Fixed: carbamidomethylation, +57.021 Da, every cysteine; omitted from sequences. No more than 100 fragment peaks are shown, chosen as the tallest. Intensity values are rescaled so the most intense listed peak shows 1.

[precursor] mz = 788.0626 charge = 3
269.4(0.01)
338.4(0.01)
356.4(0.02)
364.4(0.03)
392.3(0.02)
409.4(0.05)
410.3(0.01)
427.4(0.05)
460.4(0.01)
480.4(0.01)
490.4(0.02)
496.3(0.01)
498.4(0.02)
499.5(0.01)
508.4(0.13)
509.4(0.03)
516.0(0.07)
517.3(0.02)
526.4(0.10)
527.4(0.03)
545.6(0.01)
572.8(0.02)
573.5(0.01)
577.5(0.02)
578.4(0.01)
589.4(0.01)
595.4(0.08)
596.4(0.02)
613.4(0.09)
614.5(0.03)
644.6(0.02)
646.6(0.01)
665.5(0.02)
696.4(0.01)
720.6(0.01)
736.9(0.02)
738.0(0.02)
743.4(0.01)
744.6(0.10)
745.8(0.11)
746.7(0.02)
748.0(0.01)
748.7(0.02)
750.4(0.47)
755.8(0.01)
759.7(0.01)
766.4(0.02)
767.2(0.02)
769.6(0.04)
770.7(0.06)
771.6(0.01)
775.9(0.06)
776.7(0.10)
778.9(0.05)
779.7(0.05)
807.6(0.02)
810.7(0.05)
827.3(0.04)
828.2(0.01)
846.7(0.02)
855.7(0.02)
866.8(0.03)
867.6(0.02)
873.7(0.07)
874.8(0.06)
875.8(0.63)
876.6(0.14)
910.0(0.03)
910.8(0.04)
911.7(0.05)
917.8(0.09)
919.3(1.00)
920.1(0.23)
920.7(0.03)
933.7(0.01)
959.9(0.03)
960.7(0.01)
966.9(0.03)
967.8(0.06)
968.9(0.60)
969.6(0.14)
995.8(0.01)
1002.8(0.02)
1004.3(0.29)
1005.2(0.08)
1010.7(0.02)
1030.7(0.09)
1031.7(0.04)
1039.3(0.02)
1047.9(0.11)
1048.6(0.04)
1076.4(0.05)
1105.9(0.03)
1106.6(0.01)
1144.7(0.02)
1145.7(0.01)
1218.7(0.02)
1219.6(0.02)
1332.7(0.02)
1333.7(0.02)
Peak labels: 1030.7 is y10; 516.0 is y10(2+); 745.8 is y14(2+); 827.3 is y15(2+) +Y; 875.8 is y16(2+) +P; 919.3 is y17(2+) +S; 968.9 is y18(2+) +V; 1004.3 is y19(2+) +A; 1047.9 is y20(2+) +S; 1076.4 is y21(2+) +G; 750.4 is y22(3+) +P; 356.4 is b5; 427.4 is b6 +A; 526.4 is b7 +V; 613.4 is b8 +S; 1332.7 is b14; 1105.9 is b23(2+); 508.4 is b7-18; 595.4 is b8-18; 509.4 is b7-18 iso1; 596.4 is b8-18 iso1; 614.5 is b8 iso1; 1031.7 is y10 iso1; 1333.7 is b14 iso1
Match: GGPGSAVSPYPTFNPSSDVAALHK[Label:13C(6)]
Confidence: 99%
Modifications: a heavy SILAC label on K24
Calculated monoisotopic mass: 2361.1697 Da
Share of listed intensity explained: 62%
Bond coverage: 11 of 23
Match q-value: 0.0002
Protein: Annexin A1 (ANXA1, P04083)
Taxon: Homo sapiens
Residues the ladder does not order: P11-N14, P15-H23

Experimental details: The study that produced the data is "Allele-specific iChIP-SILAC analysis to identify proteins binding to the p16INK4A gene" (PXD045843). Species of origin: Homo sapiens. Experimental condition: strain: HCT116; material: cells; treatment: anti-FLAG immunoprecipitation (iChIP of p16INK4A locus). The enzyme used for digestion was trypsin. Note that the data were acquired on LTQ Orbitrap Velos with CID fragmentation. Expect fragment mass errors of up to 0.5 m/z.